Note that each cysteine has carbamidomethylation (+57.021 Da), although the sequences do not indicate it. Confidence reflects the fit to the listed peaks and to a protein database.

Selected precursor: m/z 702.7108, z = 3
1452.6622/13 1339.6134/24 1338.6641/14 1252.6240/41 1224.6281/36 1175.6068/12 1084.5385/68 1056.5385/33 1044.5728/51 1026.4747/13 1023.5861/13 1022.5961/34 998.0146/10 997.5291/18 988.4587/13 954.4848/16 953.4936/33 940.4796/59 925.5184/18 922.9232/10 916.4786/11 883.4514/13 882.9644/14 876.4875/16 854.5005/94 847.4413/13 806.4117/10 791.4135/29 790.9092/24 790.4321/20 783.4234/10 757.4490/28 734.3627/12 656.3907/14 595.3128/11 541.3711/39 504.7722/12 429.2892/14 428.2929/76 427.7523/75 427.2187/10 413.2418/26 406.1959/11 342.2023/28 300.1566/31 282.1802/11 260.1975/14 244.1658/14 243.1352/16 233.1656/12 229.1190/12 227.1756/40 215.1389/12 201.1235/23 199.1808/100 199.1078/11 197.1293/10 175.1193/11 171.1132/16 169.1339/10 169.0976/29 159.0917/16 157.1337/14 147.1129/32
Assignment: LLDAILEYMPAPTDIPAIK and a sodium ion in place of a proton (+21.982 Da), position not fixed by the fragments
Probability correct: 90%
Neutral mass: 2105.111 Da
Peak annotations: {"147.1129": "y1", "260.1975": "y2", "428.2929": "y4", "541.3711": "y5", "656.3907": "y6", "757.4490": "y7", "854.5005": "y8", "427.7523": "y8^2", "1022.5961": "y10", "734.3627": "y13^2", "790.9092": "y14^2", "847.4413": "y15^2", "882.9644": "y16^2", "940.4796": "y17^2", "227.1756": "b2", "342.2023": "b3", "413.2418": "b4", "790.4321": "b7", "953.4936": "b8", "1084.5385": "b9", "1252.6240": "b11", "199.1808": "a2", "1056.5385": "a9", "1224.6281": "a11", "169.0976": "internal-PA", "171.1132": "internal-PT-CO", "199.1078": "internal-PT", "201.1235": "internal-LD-CO", "229.1190": "internal-LD", "282.1802": "internal-IPA", "300.1566": "internal-LDA", "427.2187": "internal-PTDI", "595.3128": "internal-PAPTDI", "791.4135": "y14^2 isotope"}

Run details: Peptides were produced with trypsin as the protease.